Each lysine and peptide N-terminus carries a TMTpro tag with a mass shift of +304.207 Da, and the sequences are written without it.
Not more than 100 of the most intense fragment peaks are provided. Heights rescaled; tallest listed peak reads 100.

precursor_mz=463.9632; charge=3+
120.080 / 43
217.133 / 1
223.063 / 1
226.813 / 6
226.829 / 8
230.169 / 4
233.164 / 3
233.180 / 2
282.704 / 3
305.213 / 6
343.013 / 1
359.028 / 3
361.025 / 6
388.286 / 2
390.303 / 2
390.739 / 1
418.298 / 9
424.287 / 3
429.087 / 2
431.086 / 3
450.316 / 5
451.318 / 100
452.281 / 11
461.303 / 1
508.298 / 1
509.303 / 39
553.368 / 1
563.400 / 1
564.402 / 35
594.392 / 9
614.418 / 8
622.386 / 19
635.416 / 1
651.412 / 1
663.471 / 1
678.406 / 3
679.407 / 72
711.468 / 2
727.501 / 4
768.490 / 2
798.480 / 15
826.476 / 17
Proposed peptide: FGLGFIK, very strong
Bonds covered: 6 of 6 | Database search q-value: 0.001 | Protein's organism: Bdellovibrio bacteriovorus | Measured neutral mass: 1388.868 Da | Residues the ladder does not order: none
Labelled peaks:
* 120.080 = Imm-F
* 282.704 = y2^2
* 305.213 = cleaved tag
* 424.287 = a1
* 451.318 = y1
* 452.281 = b1
* 509.303 = b2
* 564.402 = y2
* 594.392 = a3
* 622.386 = b3
* 651.412 = a4
* 679.407 = b4
* 711.468 = y3
* 768.490 = y4
* 798.480 = a5
* 826.476 = b5

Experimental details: Sample: Bdellovibrio bacteriovorus HD100. The sample: strain: HD100 and K-12 MG1655; material: cell pellet; genotype: wild type; medium: Ca/HEPES buffer. The protease used was trypsin. Spectra were acquired on Orbitrap Fusion Lumos.